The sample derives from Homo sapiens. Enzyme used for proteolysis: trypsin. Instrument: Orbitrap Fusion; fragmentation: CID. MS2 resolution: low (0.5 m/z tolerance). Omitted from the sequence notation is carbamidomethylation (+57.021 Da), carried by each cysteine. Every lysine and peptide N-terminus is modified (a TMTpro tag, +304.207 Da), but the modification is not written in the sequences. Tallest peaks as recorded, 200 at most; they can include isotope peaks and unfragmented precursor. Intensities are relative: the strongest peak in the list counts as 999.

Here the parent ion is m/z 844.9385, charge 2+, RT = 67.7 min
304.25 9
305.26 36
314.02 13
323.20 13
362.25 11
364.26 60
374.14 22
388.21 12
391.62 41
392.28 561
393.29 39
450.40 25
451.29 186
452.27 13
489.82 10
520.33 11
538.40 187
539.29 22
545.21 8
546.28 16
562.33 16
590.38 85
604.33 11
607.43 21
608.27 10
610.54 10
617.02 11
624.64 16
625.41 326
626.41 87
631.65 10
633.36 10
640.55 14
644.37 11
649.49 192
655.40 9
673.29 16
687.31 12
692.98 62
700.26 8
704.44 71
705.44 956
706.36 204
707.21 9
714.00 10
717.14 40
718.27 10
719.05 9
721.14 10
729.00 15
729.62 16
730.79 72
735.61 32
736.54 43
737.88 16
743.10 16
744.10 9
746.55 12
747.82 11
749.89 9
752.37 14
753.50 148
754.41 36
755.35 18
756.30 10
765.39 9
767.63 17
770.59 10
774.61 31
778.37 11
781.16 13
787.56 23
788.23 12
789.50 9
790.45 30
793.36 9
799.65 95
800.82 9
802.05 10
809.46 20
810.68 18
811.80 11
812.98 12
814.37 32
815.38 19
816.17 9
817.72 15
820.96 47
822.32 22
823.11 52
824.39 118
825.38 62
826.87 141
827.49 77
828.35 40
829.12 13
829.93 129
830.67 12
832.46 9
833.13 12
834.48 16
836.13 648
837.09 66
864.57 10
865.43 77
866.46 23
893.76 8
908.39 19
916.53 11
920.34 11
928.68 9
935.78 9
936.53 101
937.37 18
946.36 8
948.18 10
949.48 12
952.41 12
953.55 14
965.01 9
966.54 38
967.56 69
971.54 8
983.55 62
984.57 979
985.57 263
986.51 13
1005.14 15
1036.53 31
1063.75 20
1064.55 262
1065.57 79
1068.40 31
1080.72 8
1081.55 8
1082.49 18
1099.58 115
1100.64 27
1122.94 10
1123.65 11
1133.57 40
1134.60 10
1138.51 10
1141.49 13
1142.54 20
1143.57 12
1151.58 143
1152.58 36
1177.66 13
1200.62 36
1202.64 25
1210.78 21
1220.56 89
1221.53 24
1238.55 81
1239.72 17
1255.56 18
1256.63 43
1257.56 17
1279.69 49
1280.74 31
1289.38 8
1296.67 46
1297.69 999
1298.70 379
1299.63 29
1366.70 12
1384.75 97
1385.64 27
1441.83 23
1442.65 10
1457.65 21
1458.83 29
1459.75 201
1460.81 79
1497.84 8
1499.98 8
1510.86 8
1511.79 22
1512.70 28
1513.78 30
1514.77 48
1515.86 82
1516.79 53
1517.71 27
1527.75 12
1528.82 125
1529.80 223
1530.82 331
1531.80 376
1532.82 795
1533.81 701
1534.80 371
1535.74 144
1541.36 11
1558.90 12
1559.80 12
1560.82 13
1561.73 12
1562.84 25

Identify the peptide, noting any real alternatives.
  SPTDCAQSSK	99%

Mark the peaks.
y1 451.29; y2 538.40; y3 625.41; y4 753.50; y5 824.39; y6 984.57; y7 1099.58; y8 1200.62; y9 1297.69; y9^2 649.49; b1 392.28; b3 590.38; b4 705.44; b5 865.43; b6 936.53; b7 1064.55; b8 1151.58; b9 1238.55; y3-H2O 607.43; y4-NH3 736.54; y6-H2O 966.54; y6-NH3 967.56; y9-H2O 1279.69; b8-H2O 1133.57; b9-H2O 1220.56; a1 364.26; a7 1036.53; parent-H2O^2 836.13; b1 isotope 393.29; y1 isotope 452.27; y2 isotope 539.29; y3-H2O isotope 608.27; y3 isotope 626.41; b4 isotope 706.36; y4 isotope 754.41; y5 isotope 825.38; b5 isotope 866.46; b6 isotope 937.37; y6 isotope 985.57; b7 isotope 1065.57; y7 isotope 1100.64; b8-H2O isotope 1134.60; b8 isotope 1152.58; b9 isotope 1239.72; y9 isotope 1298.70

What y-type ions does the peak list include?
y1, y2, y3, y4, y5, y6, y7, y8 and y9.